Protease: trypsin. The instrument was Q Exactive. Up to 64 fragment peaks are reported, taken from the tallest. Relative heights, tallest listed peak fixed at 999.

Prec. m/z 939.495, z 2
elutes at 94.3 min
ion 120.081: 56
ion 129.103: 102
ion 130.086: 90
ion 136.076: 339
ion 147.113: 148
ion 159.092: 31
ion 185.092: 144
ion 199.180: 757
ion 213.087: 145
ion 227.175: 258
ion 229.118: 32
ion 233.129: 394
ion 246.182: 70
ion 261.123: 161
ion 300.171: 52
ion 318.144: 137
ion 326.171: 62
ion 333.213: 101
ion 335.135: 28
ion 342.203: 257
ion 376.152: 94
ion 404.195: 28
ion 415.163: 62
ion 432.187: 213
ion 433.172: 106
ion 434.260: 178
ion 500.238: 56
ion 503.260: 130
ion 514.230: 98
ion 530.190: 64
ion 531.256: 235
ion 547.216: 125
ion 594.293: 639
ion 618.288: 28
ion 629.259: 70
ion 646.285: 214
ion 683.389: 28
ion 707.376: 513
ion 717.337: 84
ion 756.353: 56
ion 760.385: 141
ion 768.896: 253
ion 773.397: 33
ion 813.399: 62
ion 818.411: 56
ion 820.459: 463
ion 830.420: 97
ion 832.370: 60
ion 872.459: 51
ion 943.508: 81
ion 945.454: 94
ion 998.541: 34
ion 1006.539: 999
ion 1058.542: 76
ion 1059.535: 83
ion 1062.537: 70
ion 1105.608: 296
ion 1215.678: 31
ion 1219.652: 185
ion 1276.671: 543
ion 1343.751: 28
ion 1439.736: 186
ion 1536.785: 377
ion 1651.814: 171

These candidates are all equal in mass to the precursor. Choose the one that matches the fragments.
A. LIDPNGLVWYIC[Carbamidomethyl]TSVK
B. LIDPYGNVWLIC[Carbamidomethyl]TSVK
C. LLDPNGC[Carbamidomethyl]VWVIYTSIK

Option B, LIDPYGNVWLIC[Carbamidomethyl]TSVK. The number of matched b and y ions is 12 for A, 18 for B and 7 for C.

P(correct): 99%
Matched peaks:
129.10  y1-H2O
130.09  y1-NH3
136.08  immonium Y
147.11  y1
159.09  immonium W
185.09  int(DP-CO)
199.18  a2
213.09  int(DP)
227.18  b2
229.12  int(ID)
233.13  int(PY-CO)
246.18  y2
261.12  int(PY)
300.17  int(WL)
318.14  int(PYG)
326.17  int(IDP)
333.21  y3
335.14  int(YGN)
342.20  b3
376.15  int(DPY)
432.19  int(PYGN)
433.17  int(DPYG)
434.26  y4
531.26  int(PYGNV)
594.29  y5
707.38  y6
717.34  int(PYGNVW)
756.35  b7-NH3
760.39  y13-NH3 2+
768.90  y13 2+
820.46  y7
872.46  b8
1006.54  y8
1105.61  y9
1219.65  y10
1276.67  y11
1439.74  y12
1536.79  y13
1651.81  y14